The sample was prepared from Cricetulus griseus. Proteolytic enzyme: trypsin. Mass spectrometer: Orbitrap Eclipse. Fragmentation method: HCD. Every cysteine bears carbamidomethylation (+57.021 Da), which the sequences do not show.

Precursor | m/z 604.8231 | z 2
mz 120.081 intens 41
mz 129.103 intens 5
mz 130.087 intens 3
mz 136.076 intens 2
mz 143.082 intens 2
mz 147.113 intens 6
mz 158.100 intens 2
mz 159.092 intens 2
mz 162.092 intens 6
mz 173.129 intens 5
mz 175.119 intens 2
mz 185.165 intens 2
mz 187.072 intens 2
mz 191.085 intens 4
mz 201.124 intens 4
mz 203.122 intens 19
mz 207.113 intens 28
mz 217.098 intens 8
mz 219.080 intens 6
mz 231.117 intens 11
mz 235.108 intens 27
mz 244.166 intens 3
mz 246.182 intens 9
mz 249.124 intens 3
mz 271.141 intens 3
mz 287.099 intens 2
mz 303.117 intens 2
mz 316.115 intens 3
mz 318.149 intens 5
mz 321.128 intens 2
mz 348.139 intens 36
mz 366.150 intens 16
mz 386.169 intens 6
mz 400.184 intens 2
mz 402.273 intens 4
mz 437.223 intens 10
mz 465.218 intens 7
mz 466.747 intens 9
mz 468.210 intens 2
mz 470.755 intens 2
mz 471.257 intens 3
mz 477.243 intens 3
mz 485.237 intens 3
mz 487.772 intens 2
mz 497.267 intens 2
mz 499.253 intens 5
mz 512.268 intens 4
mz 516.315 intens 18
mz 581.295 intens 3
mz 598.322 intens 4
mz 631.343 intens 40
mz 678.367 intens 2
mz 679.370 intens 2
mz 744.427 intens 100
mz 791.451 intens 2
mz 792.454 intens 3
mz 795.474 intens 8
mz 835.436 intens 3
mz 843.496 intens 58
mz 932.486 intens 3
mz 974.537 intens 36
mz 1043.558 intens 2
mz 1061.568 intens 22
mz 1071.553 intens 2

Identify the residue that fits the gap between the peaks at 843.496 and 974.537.
The distance between the peaks is 131.041, which fits the residue mass of methionine (M), 131.040.

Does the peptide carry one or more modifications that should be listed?
No, none to report.

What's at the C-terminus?
Lysine [K].

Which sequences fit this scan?
FSMVIDNGVVK (secure)

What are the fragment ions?
* 120.081 = immonium F
* 129.103 = y1-H2O
* 130.087 = y1-NH3
* 147.113 = y1
* 191.085 = internal SM-CO
* 203.122 = internal MV-CO
* 207.113 = a2
* 217.098 = b2-H2O
* 219.080 = internal SM
* 231.117 = internal MV
* 235.108 = b2
* 246.182 = y2
* 271.141 = internal NGV
* 287.099 = internal DNG
* 318.149 = internal SMV
* 348.139 = b3-H2O
* 366.150 = b3
* 386.169 = internal DNGV
* 400.184 = internal IDNG
* 402.273 = y4
* 437.223 = a4
* 465.218 = b4
* 487.772 = y9²⁺
* 516.315 = y5
* 631.343 = y6
* 744.427 = y7
* 843.496 = y8
* 974.537 = y9
* 1043.558 = y10-H2O
* 1061.568 = y10

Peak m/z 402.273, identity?
Identity of m/z 402.273: y4 - the last 4 residues (GVVK), charge 1+.

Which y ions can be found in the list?
y1, y2, y4, y5, y6, y7, y8, y9 and y10.

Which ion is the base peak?
m/z 744.427 is y7: the last 7 residues (IDNGVVK), charge 1+.

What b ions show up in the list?
b2, b3 and b4.